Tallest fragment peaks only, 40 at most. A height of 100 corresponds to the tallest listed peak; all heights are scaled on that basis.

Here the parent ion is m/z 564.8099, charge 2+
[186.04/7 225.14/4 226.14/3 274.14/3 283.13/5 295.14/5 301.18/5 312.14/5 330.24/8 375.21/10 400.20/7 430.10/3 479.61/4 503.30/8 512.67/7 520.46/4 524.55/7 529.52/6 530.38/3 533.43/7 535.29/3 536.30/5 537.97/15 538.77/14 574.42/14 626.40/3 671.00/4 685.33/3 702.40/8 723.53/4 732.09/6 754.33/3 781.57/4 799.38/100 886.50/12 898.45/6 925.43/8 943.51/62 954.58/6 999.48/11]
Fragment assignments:
  274.14 y2 +VR
  375.21 y3 +T
  503.30 y4 +Q
  574.42 y5 +A
  702.40 y6 +Q
  799.38 y7 +P
  400.20 y7 2+
  886.50 y8 +S
  943.51 y9 +G
  536.30 y10 2+ +K
  186.04 b2 +GK
  330.24 b4 +GS
  626.40 b7 +PQA
  754.33 b8 +Q
  954.58 b10 +TV
  685.33 y6-NH3
  781.57 y7-H2O
  925.43 y9-H2O
  225.14 b3-H2O
  312.14 b4-H2O
Peptide: GKGSPQAQTVR (firm, 99%)
Elemental formula: C46H81N17O16; Calculated monoisotopic mass: 1127.6047 Da; Intensity explained: 70%; Bonds covered: 10 of 10; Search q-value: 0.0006

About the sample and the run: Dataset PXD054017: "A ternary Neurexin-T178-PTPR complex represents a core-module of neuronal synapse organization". Species listed for the study: Mus musculus and Rattus norvegicus. The sample: material: brain membrane fraction; treatment: affinity purification with anti-NRX1-3; method: Orbitrap Elite, CID top10. The digest was prepared with trypsin. The fragment scans are low resolution (about ±0.5 m/z).